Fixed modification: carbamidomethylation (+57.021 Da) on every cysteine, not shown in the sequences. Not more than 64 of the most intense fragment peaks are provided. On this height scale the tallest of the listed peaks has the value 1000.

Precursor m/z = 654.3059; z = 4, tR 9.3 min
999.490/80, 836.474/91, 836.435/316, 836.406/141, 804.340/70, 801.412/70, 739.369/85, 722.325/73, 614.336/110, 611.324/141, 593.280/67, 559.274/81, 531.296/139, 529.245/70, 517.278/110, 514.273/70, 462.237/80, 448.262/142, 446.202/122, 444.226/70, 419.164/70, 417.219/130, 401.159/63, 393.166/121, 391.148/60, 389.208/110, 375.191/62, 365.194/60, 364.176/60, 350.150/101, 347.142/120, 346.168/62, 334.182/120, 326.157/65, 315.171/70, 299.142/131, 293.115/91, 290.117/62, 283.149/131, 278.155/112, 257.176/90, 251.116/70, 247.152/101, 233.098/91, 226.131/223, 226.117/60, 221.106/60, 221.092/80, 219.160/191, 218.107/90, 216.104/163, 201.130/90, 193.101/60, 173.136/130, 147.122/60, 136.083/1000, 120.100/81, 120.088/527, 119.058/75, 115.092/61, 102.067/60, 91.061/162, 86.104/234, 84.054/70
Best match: FVTNMFYEGYSIYYPQYGLMK 90%
Backbone bonds with an ion: 7 of 20 | Neutral mass: 2613.194 Da | Residues whose order the peaks leave open: F1-N4, F6-Y13, P15-Q16, G18-L19, M20-K21
Annotation: y7 = 836.44 | y4 = 448.26 | y5 = 611.32 | y2 = 278.16 | y8 = 999.49 | b4 = 462.24 | b6-H2O = 722.33 | b4-H2O = 444.23 | b5 = 593.28

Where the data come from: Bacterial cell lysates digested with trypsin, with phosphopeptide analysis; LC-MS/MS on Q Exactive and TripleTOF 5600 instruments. The sample: organism: Helicobacter pylori. The sample was digested using trypsin.